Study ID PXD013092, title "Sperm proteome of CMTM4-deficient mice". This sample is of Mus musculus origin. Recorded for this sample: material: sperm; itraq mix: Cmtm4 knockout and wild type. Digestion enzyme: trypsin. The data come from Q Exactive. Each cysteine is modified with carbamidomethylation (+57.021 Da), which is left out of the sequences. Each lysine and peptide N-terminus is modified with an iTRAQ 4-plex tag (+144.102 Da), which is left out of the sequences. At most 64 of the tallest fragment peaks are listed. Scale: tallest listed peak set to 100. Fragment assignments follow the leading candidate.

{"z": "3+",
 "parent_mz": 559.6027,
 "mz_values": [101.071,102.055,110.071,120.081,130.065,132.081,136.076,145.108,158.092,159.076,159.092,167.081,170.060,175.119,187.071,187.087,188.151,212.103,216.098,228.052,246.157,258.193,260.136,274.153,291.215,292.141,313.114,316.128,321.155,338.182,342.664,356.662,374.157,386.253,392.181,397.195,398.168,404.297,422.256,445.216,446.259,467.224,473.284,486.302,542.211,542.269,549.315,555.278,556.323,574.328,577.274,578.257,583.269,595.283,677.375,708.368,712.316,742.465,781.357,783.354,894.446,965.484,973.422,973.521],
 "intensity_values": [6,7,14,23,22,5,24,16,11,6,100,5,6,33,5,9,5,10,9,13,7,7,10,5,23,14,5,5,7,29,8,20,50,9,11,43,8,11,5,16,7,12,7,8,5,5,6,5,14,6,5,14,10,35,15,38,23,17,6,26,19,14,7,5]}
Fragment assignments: imm Q = 101.07 | imm E = 102.06 | imm H = 110.07 | imm Y = 136.08 | cleaved tag = 145.11 | y1-NH3 = 158.09 | imm W = 159.09 | y1 = 175.12 | b1 = 260.14 | b3²⁺ = 292.14 | int WE = 316.13 | y2-NH3 = 321.16 | y2 = 338.18 | b4²⁺ = 356.66 | b5²⁺ = 392.18 | b2 = 397.20 | y3 = 467.22 | a3 = 555.28 | y4-H2O = 577.27 | y4-NH3 = 578.26 | b3 = 583.27 | y4 = 595.28 | y5 = 708.37 | b4 = 712.32 | b5 = 783.35 | y6 = 894.45 | y7 = 965.48
Putative IDs: {"DHWEAWLQEYR": "99%"}
Chemical formula: C75[13C]3H105N20[15N]O21; Intensity explained: 59%; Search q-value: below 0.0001; From protein: Protein adenylyltransferase SelO, mitochondrial (Selenoo, Q9DBC0); Residues: 554-564; Protein's organism: Mus musculus; Neutral mass: 1675.786 Da